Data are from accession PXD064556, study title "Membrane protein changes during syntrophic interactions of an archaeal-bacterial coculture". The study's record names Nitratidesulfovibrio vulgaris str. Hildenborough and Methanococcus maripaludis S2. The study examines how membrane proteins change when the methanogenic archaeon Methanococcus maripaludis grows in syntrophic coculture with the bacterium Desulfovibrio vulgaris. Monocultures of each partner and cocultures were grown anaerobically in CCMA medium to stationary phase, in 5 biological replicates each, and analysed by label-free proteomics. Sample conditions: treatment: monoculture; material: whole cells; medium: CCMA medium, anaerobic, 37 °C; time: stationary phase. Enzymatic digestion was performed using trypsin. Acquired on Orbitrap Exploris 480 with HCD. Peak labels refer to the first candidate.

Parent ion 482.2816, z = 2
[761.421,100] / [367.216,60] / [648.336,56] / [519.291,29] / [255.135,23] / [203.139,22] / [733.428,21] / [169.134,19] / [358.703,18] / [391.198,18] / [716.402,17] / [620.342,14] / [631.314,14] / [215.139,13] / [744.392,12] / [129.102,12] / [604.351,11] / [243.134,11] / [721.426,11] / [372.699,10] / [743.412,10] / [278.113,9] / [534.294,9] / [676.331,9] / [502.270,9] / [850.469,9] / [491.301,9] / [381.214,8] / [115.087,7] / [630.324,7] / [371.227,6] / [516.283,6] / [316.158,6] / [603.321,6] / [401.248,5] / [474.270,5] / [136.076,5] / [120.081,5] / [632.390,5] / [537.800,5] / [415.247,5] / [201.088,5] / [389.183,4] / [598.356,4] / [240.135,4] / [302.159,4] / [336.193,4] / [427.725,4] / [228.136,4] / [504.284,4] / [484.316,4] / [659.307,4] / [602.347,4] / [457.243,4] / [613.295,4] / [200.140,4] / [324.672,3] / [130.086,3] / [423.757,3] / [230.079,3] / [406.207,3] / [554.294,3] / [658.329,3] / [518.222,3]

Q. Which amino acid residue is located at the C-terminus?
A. Alanine (A)

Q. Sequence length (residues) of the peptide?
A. It contains 8 residues.

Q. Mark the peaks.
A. {"imm(Y)": 136.076, "NI-CO internal": 200.140, "y2+": 203.139, "a2+": 215.139, "NI internal": 228.136, "b2+": 243.134, "YN internal": 278.113, "b5-NH3++": 316.158, "b5++": 324.672, "b3+": 371.227, "b6-NH3++": 372.699, "b6++": 381.214, "YNI internal": 391.198, "KYN internal": 406.207, "YNII internal": 504.284, "b4-H2O+": 516.283, "KYNI internal": 519.291, "b4+": 534.294, "a5+": 620.342, "b5-H2O+": 630.324, "b5-NH3+": 631.314, "b5+": 648.336, "y6+": 721.426, "a6+": 733.428, "b6-H2O+": 743.412, "b6-NH3+": 744.392, "b6+": 761.421, "y7+": 850.469}

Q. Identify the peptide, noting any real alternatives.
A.
* IEKYNIIA [0.99]

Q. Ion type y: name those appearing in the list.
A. y2, y6 and y7.

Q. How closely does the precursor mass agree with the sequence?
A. The calculated m/z comes out at 482.2791, for an error of +5.1 ppm.